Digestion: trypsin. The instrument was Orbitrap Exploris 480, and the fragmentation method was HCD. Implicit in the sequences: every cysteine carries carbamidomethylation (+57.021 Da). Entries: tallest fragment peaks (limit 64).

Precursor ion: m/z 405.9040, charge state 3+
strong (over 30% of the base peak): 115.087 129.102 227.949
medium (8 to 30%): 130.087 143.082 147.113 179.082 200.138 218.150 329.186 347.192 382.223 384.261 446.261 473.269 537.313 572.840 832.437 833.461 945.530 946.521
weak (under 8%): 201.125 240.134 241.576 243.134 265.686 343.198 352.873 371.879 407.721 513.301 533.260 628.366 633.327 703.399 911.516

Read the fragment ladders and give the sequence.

A neutral mass of 1214.690 Da follows from the precursor at m/z 405.9040 with charge 3+.

We read the y series from the C-terminus, starting from water plus a proton (19.018):
y1 147.113: +128.095 = K
y2 218.150: +71.037 = A
y3 347.192: +129.042 = E
y4 446.261: +99.069 = V
y6 703.399: +257.138 = a gap that may be E + K, or R + T (this step gives no order)
y7 832.437: +129.038 = E
y8 945.530: +113.093 = L/I
Interval from the last y ion to the full peptide (MH+): 270.17 = unidentified residues

From a start of one proton (1.007), the b ions read from the N-terminal end:
b2 143.082: +142.075 = perhaps A + A
b4 384.261: +241.179 = a gap that may be K + L/I (this step gives no order)
b5 513.301: +129.040 = E

The complement of y 945.530 lies 128.09 from b 143.082: K

So far the sequence reads <142.075>KLE<257.138>VEAK, with masses in place of the unread parts. I and L are not distinguished.

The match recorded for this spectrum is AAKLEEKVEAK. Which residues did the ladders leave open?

Gap 142.075 -> AA (142.074)
Gap 257.138 -> EK (257.138)
Its calculated mass is 1214.687 Da, and the precursor gives 1214.690.

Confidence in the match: firm, 99%
Peak annotations:
ion	m/z
a2	115.09
y1-H2O	129.10
y1-NH3	130.09
b2	143.08
y1	147.11
y2-H2O	200.14
y2-NH3	201.13
y2	218.15
internal LE	243.13
y3-H2O	329.19
y6-H2O^2	343.20
y3	347.19
y10^3	382.22
b4	384.26
y7-H2O^2	407.72
y4	446.26
y8^2	473.27
b5	513.30
y9^2	537.31
y10^2	572.84
y6	703.40
y7	832.44
y8	945.53